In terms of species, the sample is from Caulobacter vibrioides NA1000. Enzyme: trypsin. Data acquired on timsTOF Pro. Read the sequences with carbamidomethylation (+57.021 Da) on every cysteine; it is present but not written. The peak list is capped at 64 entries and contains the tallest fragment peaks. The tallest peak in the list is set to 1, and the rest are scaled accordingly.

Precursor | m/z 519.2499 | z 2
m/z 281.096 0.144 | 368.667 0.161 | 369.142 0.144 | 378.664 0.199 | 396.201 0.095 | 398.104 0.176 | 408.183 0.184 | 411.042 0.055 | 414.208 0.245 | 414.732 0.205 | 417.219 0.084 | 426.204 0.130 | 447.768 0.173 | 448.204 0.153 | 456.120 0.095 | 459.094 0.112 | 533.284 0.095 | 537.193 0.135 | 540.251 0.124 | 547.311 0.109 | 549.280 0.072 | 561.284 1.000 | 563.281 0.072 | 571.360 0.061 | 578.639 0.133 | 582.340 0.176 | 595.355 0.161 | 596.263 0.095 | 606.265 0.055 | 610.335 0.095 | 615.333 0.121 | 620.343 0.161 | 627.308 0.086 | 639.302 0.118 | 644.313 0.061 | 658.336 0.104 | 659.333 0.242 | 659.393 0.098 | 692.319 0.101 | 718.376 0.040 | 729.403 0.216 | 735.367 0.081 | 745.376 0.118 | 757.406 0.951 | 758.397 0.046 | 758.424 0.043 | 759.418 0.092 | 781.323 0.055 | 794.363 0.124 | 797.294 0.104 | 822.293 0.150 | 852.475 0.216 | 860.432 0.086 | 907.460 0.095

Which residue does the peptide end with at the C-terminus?
Methionine, M.

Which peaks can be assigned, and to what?
281.096 is y2; 396.201 is b3-H2O; 533.284 is a4; 561.284 is b4; 658.336 is b5; 757.406 is b6

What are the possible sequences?
HIYFPVMM (prob. 0.95)

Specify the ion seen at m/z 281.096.
m/z 281.096 is labelled y2, which refers to the last 2 residues (MM), charge 1+.

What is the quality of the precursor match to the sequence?
Theoretical m/z 519.2510; mass error -2.1 ppm.

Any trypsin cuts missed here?
Count: 0.